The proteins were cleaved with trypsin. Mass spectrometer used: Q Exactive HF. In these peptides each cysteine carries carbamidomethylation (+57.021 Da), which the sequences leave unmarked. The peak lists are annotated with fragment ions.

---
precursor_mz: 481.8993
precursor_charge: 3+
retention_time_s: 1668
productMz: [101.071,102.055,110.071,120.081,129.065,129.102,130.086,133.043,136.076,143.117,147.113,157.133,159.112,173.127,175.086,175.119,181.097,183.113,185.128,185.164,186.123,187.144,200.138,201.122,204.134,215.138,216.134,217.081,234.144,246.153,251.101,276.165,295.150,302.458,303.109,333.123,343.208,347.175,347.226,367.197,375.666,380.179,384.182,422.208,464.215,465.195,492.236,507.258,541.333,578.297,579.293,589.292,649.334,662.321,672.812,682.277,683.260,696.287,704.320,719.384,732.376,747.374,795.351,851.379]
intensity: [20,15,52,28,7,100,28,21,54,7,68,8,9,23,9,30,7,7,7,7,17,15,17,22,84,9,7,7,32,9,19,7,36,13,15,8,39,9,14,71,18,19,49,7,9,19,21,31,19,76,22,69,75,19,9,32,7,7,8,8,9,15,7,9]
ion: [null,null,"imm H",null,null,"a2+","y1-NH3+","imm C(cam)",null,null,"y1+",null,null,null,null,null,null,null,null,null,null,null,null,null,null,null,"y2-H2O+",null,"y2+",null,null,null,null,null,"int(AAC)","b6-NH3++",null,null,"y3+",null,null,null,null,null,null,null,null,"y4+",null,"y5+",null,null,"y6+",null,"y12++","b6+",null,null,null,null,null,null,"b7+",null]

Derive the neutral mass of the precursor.
Neutral mass: 1442.676 Da; formula: (m/z − 1.00728) × 3.

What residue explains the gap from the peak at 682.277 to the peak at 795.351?
The interval measures 113.074 and matches leucine or isoleucine (L/I), residue mass 113.084.

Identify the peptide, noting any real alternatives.
#1 VGNHCNLAACLSK (0.99)

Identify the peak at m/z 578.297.
mz=578.297; ion=y5+; description=the last 5 residues (ACLSK), charge 1+

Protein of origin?
Putative odorant binding protein 28 (OBP28, G8B1N3), residues 104 to 116.

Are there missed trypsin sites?
Zero missed sites.

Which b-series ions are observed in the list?
b6 and b7.